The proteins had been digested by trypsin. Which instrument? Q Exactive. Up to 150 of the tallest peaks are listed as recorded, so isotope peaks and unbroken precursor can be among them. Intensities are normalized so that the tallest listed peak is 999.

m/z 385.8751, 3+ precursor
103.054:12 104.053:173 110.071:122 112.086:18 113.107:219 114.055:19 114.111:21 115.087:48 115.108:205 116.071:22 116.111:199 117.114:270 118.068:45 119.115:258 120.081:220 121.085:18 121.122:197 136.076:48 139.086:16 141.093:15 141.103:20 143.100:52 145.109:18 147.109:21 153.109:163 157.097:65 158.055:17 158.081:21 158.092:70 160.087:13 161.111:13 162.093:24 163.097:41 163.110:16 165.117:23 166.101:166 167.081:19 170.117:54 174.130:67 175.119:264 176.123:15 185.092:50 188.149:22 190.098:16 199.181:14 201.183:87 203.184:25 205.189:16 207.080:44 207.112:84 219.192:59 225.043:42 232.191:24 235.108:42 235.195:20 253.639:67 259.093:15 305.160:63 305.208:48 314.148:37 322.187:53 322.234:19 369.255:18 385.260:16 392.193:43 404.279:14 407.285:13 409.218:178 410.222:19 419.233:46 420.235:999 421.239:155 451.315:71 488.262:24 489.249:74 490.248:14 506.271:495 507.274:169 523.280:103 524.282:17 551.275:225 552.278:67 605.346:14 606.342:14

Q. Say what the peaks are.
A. 104.053 [imm M] | 112.086 [imm R-17] | 113.107 [tag reporter] | 114.111 [tag reporter] | 115.108 [tag reporter] | 116.111 [tag reporter] | 117.114 [tag reporter] | 119.115 [tag reporter] | 121.122 [tag reporter] | 157.097 [int(PS-28)] | 158.092 [y1-17] | 167.081 [int(PS-18)] | 175.119 [y1] | 176.123 [y1 isotope] | 185.092 [int(PS)] | 207.112 [int(SF-28)] | 235.108 [int(SF)] | 253.639 [y4^2] | 305.160 [y2-17] | 322.187 [y2] | 392.193 [y3-17] | 409.218 [y3] | 410.222 [y3 isotope] | 420.235 [b1] | 421.239 [b1 isotope] | 488.262 [y4-18] | 489.249 [y4-17] | 490.248 [y4-17 isotope] | 506.271 [y4] | 507.274 [y4 isotope] | 523.280 [a2] | 524.282 [a2 isotope] | 551.275 [b2] | 552.278 [b2 isotope] | 605.346 [y5]

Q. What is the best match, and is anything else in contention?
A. [iTRAQ8plex]-DMVPSFR (secure, 99%)

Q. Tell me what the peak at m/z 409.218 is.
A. For m/z 409.218, the assignment is y3: the last 3 residues (SFR), charge 1+.